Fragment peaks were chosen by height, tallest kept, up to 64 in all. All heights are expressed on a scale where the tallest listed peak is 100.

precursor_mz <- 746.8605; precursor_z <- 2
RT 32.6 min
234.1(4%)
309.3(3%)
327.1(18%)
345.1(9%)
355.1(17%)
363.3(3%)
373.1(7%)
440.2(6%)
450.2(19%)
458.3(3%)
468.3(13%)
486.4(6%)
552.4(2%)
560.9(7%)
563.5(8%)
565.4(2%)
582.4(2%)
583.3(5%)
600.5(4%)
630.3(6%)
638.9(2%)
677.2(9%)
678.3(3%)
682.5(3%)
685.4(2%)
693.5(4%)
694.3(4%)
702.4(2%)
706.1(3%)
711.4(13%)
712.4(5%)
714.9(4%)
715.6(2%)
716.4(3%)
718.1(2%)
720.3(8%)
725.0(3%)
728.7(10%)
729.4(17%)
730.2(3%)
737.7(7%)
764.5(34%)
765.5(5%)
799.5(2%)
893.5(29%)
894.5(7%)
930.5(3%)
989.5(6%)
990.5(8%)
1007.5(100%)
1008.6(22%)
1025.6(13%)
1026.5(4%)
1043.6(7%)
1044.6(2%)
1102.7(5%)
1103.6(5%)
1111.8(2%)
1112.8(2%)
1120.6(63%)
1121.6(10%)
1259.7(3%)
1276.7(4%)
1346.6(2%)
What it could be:
1. ESGVINESNLSESK (99%)
Modifications: none
Molecular formula: C60H101N17O27
Monoisotopic mass: 1491.7053 Da
Error: +0.8 ppm
Share of listed intensity explained: 80%
Backbone bonds with an ion: 12 of 13
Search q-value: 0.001
Neutral mass: 1491.706 Da
Labelled peaks: 1007.5: y(9), 1120.6: y(10), 764.5: y(7), 893.5: y(8), 1008.6: y(9) M+1, 450.2: y(4), 729.4: b(7), 355.1: b(4)-H2O, 468.3: b(5)-H2O, 1025.6: b(10)-H2O, 711.4: b(7)-H2O, 1121.6: y(10) M+1, 677.2: y(6), 345.1: a(4) or y(3)-H2O, 563.5: y(5), 990.5: y(9)-NH3, 894.5: y(8) M+1, 1043.6: b(10), 560.9: y(10)^2+, 373.1: b(4), 486.4: b(5), 989.5: y(9)-H2O, 765.5: y(7) M+1, 1103.6: y(10)-NH3, 583.3: b(6)-NH3, 234.1: y(2), 1276.7: y(12), 458.3: a(5), 678.3: y(6) M+1, 930.5: b(9), 682.5: y(13)^2+, 363.3: y(3), 638.9: y(12)^2+, 1346.6: b(13), 1044.6: b(10) M+1, 799.5: b(8)-NH3, 582.4: b(6)-H2O

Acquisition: Experimental condition: organism: groundwater microbial community; material: filtered groundwater biomass; setting: high-CO2 cold-water geyser groundwater; extract: SDS protein extract, in-gel tryptic digest. The sample was digested using trypsin. Acquired on LTQ Orbitrap Elite with CID. The fragment scans are low resolution (about ±0.5 m/z).